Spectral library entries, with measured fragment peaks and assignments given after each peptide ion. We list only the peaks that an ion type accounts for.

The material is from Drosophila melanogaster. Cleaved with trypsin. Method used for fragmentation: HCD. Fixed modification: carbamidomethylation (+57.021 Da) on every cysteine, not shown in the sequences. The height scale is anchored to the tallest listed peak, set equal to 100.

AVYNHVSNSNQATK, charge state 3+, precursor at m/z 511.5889
101.072 3 Imm-Q
110.072 17 Imm-H
129.103 23 y1-H2O
130.087 6 y1-NH3
136.076 18 Imm-Y
143.119 100 a2
147.113 13 y1
171.114 23 b2
209.140 6 int(HV-CO)
237.136 6 int(HV)
248.162 8 y2
252.110 6 int(NH)
278.114 4 int(YN)
319.199 6 y3
351.179 3 int(NHV)
415.174 28 int(YNH)
430.230 2 y4-NH3
447.259 3 y4
514.244 9 int(VYNH)
543.273 8 y10^2
561.301 4 y5
648.334 6 y6
673.315 7 y12-NH3^2
681.826 8 y12^2
731.364 3 y13^2
762.379 7 y7
832.384 6 y8-NH3
849.410 42 y8
948.478 17 y9
1085.546 7 y10
Posterior probability: 99%

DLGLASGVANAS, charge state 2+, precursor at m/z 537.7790
106.051 14 y1
159.077 7 y2-H2O
177.088 13 y2
198.088 4 int(ASG-H2O)
201.124 100 a2
216.099 9 int(ASG)
229.119 37 b2
242.151 6 int(GLA)
244.130 7 int(SGV)
257.125 5 int(ANA)
286.141 53 b3
315.168 11 int(ASGV)
345.141 6 y4-NH3
371.231 8 a4
399.225 9 b4
470.264 6 b5
500.248 9 y6-H2O
596.304 6 b7-H2O
614.318 6 b7
695.375 6 b8-H2O
713.381 7 b8
784.422 5 b9
Posterior probability: 99%